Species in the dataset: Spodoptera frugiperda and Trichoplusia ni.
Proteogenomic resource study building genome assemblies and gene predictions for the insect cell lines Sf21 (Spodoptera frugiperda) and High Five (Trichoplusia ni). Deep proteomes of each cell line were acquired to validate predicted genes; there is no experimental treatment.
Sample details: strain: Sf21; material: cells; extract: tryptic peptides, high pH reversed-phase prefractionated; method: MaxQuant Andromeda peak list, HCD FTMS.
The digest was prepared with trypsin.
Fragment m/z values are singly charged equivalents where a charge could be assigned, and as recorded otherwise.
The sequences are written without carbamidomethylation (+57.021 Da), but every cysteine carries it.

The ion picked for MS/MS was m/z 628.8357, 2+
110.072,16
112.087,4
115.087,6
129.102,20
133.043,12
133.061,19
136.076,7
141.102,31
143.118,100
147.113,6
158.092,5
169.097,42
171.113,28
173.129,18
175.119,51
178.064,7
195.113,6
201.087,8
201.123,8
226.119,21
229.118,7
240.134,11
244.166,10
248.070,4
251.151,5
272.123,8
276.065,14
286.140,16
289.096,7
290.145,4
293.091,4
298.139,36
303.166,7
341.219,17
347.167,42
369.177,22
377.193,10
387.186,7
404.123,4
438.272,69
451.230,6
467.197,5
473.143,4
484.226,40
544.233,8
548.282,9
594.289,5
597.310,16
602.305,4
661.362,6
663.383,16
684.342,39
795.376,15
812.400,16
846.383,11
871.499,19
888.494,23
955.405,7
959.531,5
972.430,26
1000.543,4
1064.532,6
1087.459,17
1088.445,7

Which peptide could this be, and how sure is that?
PAEAPQPQPPPK
Est. probability: 99%
Also possible: none

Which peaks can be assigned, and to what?
147.113 y1, 244.166 y2, 341.219 y3, 438.272 y4, 663.383 y6, 888.494 y8, 959.531 y9, 169.097 b2, 298.139 b3, 369.177 b4, 594.289 b6, 129.102 y1-H2O, 141.102 a2, 272.123 int. AEA, 451.230 int. PQPQ, 548.282 int. PQPQP